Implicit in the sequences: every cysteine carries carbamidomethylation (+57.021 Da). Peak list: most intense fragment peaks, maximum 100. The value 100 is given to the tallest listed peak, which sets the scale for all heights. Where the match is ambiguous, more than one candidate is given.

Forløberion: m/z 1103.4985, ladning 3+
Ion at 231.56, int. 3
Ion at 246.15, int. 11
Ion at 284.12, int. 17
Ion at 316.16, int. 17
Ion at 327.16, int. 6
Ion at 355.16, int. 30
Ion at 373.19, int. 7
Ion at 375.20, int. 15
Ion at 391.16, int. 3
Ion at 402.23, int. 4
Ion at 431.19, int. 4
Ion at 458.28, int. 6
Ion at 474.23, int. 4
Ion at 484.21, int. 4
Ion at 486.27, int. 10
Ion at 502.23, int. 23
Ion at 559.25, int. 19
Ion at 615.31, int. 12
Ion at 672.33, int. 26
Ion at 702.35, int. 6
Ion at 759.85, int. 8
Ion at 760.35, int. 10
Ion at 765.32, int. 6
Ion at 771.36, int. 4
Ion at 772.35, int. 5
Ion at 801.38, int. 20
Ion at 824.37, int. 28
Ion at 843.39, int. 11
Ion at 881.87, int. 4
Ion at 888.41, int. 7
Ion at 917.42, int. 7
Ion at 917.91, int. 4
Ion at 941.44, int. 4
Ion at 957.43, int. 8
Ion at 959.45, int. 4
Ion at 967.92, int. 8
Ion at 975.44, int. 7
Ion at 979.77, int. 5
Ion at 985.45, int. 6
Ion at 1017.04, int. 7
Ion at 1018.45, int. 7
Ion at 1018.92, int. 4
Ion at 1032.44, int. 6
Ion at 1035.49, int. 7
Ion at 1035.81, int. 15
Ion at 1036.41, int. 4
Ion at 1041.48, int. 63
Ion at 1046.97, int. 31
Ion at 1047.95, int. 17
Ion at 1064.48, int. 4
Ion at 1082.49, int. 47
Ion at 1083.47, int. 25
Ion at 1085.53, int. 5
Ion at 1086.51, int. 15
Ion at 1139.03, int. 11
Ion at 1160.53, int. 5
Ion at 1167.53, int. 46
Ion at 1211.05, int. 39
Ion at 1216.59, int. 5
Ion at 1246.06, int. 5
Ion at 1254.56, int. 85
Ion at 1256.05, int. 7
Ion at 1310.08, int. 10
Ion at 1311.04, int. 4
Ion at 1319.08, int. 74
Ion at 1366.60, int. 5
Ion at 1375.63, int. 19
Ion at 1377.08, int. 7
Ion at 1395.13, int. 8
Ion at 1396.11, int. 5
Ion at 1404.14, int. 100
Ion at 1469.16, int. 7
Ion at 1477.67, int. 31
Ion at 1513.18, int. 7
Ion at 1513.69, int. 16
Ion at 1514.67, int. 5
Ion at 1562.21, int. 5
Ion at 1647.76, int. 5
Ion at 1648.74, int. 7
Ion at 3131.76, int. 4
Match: ADPAFGLESSGIAGTTADEPERIEESSTDEAR
Confidence: 99%
Chemical formula: C136H214N38O58
Precursor mass error: -6.9 ppm
Intensity explained: 81%
Cleavages seen: 21 of 31
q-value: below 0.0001
Annotation: 1404.14 y27++, 1254.56 y24++, 1319.08 y25++, 1041.48 y30+++, 1082.49 y20++, 1167.53 y22++, 1211.05 y23++, 1477.67 y28++, 1046.97 y19++, 355.16 b4, 824.37 y14++, 672.33 b7, 502.23 b5, 801.38 b8, 559.25 b6, 1375.63 y26++, 316.16 int(PAF), 284.12 b3, 1513.69 y29++ isotope, 375.20 y3, 615.31 int(PAFGLE), 1139.03 y21++, 246.15 y2, 1310.08 y25-H2O++, 760.35 y13++ isotope, 486.27 int(PAFGL), 1395.13 y27-H2O++, 957.43 b10-H2O, 967.92 y17++, 759.85 y13++, 975.44 b10, 1513.18 y29++, 888.41 b9, 373.19 int(PAFG), 917.42 y16++, 1469.16 y28-NH3++, 1018.45 y18++, 1032.44 b11, 327.16 a4, 765.32 y7, 1246.06 y24-NH3++, 1216.59 b13, 1366.60 y26-H2O++, 1647.76 y14, 474.23 a5, 484.21 b5-H2O, 431.19 int(DPAF), 881.87 y15++

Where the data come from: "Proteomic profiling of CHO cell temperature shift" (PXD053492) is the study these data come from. The sample under study is from Cricetulus griseus. The sample: strain: CHO-K1 (monoclonal antibody producing); material: cells; medium: SFM-II; treatment: temperature shift to 31 °C. Protease for the digest: trypsin. The mass spectrometer used was Orbitrap Eclipse, with HCD as the fragmentation method.